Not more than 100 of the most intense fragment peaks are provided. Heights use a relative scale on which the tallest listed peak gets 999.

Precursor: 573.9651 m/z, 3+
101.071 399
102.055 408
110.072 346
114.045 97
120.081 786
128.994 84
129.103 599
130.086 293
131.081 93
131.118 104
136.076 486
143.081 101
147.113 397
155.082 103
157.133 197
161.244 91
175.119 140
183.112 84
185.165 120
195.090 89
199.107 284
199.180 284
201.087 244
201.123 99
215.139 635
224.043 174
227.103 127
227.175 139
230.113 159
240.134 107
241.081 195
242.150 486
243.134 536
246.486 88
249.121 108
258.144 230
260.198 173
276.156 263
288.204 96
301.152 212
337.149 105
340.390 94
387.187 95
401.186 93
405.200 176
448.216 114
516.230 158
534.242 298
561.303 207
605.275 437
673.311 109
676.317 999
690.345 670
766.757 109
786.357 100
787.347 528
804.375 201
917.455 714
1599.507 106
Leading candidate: LEFTQAILQAAEEEK
Confidence in the match: firm
PTMs: none; Elemental formula: C76H122N18O27; Mass error: +0.5 ppm; Bonds covered: 10 of 14; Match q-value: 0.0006; From protein: Probable fructose-bisphosphate aldolase (fbaA, P13243); Location: 28-42; Species: Bacillus subtilis; Residues whose order the peaks leave open: L1-E2, F3-A6
What each peak is: 676.317 [y6], 120.081 [F immonium], 917.455 [y8], 690.345 [b6], 215.139 [a2], 129.103 [y1-H2O], 243.134 [b2], 787.347 [y7-NH3], 242.150 [internal LQ], 605.275 [y5], 102.055 [E immonium], 101.071 [Q immonium], 147.113 [y1], 534.242 [y4], 130.086 [y1-NH3], 199.180 [internal IL-CO], 276.156 [y2], 201.087 [internal AE], 258.144 [y2-H2O], 301.152 [internal TQA], 804.375 [y7], 405.200 [y3], 230.113 [internal TQ], 516.230 [y4-H2O], 227.175 [internal IL], 673.311 [b6-NH3], 143.081 [internal AA], 786.357 [y7-H2O], 387.187 [y3-H2O]

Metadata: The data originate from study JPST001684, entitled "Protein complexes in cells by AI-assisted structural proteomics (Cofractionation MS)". Taxonomy: Bacillus subtilis subsp. subtilis str. 168. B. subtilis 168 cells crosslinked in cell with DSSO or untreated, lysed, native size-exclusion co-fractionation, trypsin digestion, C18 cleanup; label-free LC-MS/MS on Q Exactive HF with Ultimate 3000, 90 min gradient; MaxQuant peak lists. Recorded for this sample: strain: 168. Digestion was done with trypsin.